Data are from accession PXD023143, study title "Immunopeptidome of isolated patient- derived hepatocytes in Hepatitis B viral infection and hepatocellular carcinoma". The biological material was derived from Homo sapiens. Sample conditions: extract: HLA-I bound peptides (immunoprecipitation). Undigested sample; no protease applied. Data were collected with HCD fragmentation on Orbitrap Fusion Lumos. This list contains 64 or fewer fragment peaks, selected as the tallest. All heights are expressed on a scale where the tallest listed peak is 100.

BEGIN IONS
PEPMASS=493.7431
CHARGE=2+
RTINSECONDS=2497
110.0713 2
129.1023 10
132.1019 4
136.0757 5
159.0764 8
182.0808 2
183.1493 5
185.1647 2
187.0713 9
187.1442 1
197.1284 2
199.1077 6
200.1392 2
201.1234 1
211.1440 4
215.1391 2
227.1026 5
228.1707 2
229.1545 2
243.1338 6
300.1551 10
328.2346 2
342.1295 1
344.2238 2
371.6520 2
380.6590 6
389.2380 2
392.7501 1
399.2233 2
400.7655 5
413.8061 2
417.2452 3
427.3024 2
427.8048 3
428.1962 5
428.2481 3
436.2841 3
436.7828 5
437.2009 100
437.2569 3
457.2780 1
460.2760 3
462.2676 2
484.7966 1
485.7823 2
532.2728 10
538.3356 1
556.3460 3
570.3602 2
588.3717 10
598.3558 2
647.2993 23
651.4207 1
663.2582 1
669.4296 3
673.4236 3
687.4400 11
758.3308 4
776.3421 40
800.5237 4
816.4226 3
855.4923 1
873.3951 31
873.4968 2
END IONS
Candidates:
  LPEDDREL 99%
Mods: none; Molecular formula: C41H67N11O17; Monoisotopic mass: 985.4716 Da; Precursor error: +0.0 ppm; Intensity explained: 60%; Bond coverage: 6 of 7; Source protein: Spartin (SPART, Q8N0X7); Residues: 315-322; Precursor neutral mass: 985.472 Da
Annotation: 132.1019 is y1+; 417.2452 is y3+; 532.2728 is y4+; 647.2993 is y5+; 776.3421 is y6+; 873.3951 is y7+; 437.2009 is y7++; 211.1440 is b2+; 428.1962 is b7++; 243.1338 is y2-H2O+; 758.3308 is y6-H2O+; 183.1493 is a2+; 199.1077 is int. PE-CO; 227.1026 is int. PE; 342.1295 is int. PED
Probable co-eluting peptide: DALVKAKEL, charge 2, m/z 493.80; its peaks: 187.0713 is b2+; 300.1551 is b3+; 389.2380 is y3+; 399.2233 is b4+; 460.2760 is y4+; 588.3717 is y5+; 598.3558 is b6+; 687.4400 is y6+; 800.5237 is y7+; 855.4923 is b8+